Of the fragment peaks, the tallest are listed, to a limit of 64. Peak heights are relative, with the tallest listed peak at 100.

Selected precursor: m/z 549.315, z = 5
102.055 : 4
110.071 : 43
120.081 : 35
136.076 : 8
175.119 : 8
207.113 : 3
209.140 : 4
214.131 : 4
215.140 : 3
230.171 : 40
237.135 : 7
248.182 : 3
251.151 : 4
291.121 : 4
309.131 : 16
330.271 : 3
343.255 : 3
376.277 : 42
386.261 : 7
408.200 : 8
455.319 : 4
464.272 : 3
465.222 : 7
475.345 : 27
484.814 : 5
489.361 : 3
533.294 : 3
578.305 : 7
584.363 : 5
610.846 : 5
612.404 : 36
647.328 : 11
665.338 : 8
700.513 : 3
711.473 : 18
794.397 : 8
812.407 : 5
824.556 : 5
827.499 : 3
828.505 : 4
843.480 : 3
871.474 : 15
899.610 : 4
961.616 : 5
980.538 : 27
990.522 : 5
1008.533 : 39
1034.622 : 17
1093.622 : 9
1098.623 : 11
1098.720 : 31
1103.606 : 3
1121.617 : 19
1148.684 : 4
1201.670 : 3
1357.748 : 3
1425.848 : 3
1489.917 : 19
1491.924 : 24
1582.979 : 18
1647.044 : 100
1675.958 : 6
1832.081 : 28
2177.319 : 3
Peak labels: 376.277 [y1] | 475.345 [y2] | 612.404 [y3] | 711.473 [y4] | 824.556 [y5] | 961.616 [y6] | 1832.081 [y12] | 309.131 [b3] | 408.200 [b4] | 465.222 [b5] | 578.305 [b6] | 665.338 [b7] | 812.407 [b8] | 1008.533 [b10] | 291.121 [b3-H2O] | 647.328 [b7-H2O] | 794.397 [b8-H2O] | 990.522 [b10-H2O] | 980.538 [a10] | 209.140 [internal HV-CO] | 237.135 [internal HV] | 251.151 [internal HL] | 455.319 [internal PK(tmt)] | 584.363 [internal PK(tmt)E] | 871.474 [internal PK(tmt)ETGE] | 102.055 [Imm-E] | 110.071 [Imm-H] | 120.081 [Imm-F] | 230.171 [intact tag]
Shortlist:
#1 NGHVGISFVPK(tmt)ETGEHLVHVK(tmt) (very high)
Modified residues: a TMT 6/10/11-plex tag on K11 and a TMT 6/10/11-plex tag on K21; Elemental formula: C119[13C]8H202N32[15N]2O33; Theoretical neutral mass: 2741.5383 Da; Explained intensity: 57%; Bonds covered: 14 of 20; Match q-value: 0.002; Protein match: Filamin-A (FLNA, P21333); Stretches of unproven order: N1-H3, K11-E15

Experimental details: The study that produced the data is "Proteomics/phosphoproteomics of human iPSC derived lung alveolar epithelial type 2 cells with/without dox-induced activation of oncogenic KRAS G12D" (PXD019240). This sample is of Homo sapiens origin. Recorded for this sample: strain: iPSC line with NKX2-1 GFP and SFTPC tdTomato reporters; material: iPSC-derived alveolar epithelial type 2 cells; genotype: doxycycline-inducible KRAS G12D in AAVS1; extract: whole proteome; tmt mix: doxycycline vs vehicle. The proteins had been digested by trypsin. The peptides were measured on Q Exactive HF-X. Fragment peaks have been charge-reduced to 1+ wherever their charge could be determined.